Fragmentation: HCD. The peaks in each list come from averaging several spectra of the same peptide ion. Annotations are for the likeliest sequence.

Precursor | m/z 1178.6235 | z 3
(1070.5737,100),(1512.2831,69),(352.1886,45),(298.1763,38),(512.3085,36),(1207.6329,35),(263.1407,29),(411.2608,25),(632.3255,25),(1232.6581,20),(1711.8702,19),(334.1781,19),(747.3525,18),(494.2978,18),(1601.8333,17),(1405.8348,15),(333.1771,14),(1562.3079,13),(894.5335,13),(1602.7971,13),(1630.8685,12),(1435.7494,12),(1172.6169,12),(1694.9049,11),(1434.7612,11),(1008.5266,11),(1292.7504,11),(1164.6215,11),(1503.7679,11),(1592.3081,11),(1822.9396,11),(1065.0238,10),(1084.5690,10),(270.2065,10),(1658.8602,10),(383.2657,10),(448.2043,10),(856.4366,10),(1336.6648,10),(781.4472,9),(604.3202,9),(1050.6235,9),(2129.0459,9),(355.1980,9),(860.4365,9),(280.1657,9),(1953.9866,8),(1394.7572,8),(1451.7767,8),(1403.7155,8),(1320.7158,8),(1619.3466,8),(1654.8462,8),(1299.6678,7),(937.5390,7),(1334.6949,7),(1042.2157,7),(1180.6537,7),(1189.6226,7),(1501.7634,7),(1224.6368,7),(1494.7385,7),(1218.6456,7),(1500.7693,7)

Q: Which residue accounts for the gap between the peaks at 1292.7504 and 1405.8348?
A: The step is 113.0844; leucine or isoleucine (L/I) has residue mass 113.0841 and matches it.

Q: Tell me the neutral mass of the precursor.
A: 3532.849 Da = 3 × (m/z − 1.00728).

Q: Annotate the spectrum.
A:
mz,ion
333.18,y3+ +DAK
448.20,y4+ +D
632.33,y6+ +AL
747.35,y7+ +D
860.44,y8+ +I
1070.57,y10+ +PL
1207.63,y11+ +H
604.32,y11++
1320.72,y12+ +I
1434.76,y13+ +N
1654.85,y15+ +GY
1711.87,y16+ +G
856.44,y16++
2129.05,y20+
1065.02,y20++
1334.69,y25++
1562.31,y29++
298.18,b3+ +SPL
411.26,b4+ +L
512.31,b5+ +T
937.54,b9+
1050.62,b10+ +I
1292.75,b12+ +EL
1405.83,b13+ +L
1232.66,b23++
1451.78,b27++
1658.86,b31++
1189.62,y11-H2O+
280.17,b3-H2O+
494.30,b5-H2O+
383.27,a4+
1172.62,parent-H2O+++
355.20,internal PEK
1435.75,y13+ 13C

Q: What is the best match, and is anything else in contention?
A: SPLLTPEKAIELLGTMQGGYNIHPLIDALDDAK (0.99)

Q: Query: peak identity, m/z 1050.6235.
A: Ion: b10+. m/z: 1050.6235. Corresponds to the first 10 residues (SPLLTPEKAI), charge 1+.

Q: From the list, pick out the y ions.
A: y3, y4, y6, y7, y8, y10, y11, y12, y13, y15, y16, y20, y25 and y29.